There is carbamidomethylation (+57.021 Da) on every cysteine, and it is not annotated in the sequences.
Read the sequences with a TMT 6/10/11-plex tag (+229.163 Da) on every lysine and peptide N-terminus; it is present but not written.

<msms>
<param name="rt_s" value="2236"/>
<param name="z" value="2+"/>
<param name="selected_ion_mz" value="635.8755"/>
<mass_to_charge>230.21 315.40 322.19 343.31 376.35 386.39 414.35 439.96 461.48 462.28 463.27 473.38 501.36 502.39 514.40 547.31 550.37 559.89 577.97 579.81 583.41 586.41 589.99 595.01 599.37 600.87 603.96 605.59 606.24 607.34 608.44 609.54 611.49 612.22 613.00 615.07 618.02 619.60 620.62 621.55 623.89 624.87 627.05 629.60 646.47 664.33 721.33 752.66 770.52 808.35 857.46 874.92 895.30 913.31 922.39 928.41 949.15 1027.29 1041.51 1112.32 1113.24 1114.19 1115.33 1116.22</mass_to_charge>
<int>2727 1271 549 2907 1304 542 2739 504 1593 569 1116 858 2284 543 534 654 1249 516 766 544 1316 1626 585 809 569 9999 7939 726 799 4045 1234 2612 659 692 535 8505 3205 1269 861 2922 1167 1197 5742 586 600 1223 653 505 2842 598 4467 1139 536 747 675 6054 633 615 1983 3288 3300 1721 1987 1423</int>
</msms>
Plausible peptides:
1) LASYGSSK (99%)
Mods: only the fixed ones
Formula: C51[13C]8H97N11[15N]2O17
Calculated mass: 1269.7334 Da
Precursor error: +2.4 ppm
Protein: 17-beta-hydroxysteroid dehydrogenase type 2 (HSD17B2, P37059)
Measured neutral mass: 1269.736 Da
Annotated peaks:
| m/z | ion |
|---|---|
| 928.41 | y7 |
| 627.05 | prec-H2O^2 |
| 857.46 | y6 |
| 607.34 | y4 |
| 343.31 | b1 |
| 770.52 | y5 |
| 414.35 | b2 |
| 501.36 | b3 |
| 376.35 | y1 |
| 315.40 | a1 |
| 550.37 | y3 |
| 608.44 | y4 iso1 |
| 664.33 | b4 |
| 463.27 | y2 |
| 473.38 | a3 |
| 721.33 | b5 |
| 646.47 | b4-H2O |
| 808.35 | b6 |
| 502.39 | b3 iso1 |
| 386.39 | a2 |

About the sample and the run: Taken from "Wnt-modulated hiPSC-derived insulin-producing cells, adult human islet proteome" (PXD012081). Sample species: Homo sapiens. Digested with trypsin. Fragmentation: CID; instrument: Orbitrap Fusion. Fragment tolerance: 0.5 m/z.